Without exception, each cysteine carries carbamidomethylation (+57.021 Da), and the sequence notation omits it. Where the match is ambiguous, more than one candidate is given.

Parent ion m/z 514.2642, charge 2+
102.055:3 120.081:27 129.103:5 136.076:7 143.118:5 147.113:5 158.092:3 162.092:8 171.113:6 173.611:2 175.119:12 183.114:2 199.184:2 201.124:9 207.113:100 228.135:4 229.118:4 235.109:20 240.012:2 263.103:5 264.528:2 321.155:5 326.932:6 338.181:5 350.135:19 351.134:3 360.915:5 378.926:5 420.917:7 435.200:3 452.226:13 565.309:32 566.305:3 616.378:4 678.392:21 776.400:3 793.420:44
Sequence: SFDILNYR
Match confidence: confident
PTMs: none | Monoisotopic mass: 1026.5134 Da | Precursor error: +0.4 ppm | Intensity explained: 82% | Bonds covered: 6 of 7 | Protein match: Uncharacterized protein (H312_02901, A0A059EYB9) | Protein positions: 250-257 | Residues whose order the peaks leave open: S1-F2
Annotated peaks:
  120.081 imm F
  136.076 imm Y
  158.092 y1-NH3
  175.119 y1
  201.124 internal DI-CO
  207.113 a2
  228.135 internal LN
  229.118 internal DI
  235.109 b2
  263.103 internal FD
  321.155 y2-NH3
  338.181 y2
  350.135 b3
  435.200 y3-NH3
  452.226 y3
  565.309 y4
  678.392 y5
  776.400 y6-NH3
  793.420 y6

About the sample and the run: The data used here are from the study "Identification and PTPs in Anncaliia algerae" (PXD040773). Species sampled: Anncaliia algerae. The study sought new polar tube proteins of the microsporidian Anncaliia algerae. Polar tubes were purified from germinated spores, and their proteins were extracted in three ways (total extract, SDS extract, and sequential SDS then DTT extract) and identified by LC-MS/MS. Experimental condition: material: purified polar tubes from germinated spores; extract: total extract: 2.5% SDS with 100 mM DTT. Proteins were cut into peptides with trypsin. Run on Q Exactive HF, fragmented with HCD.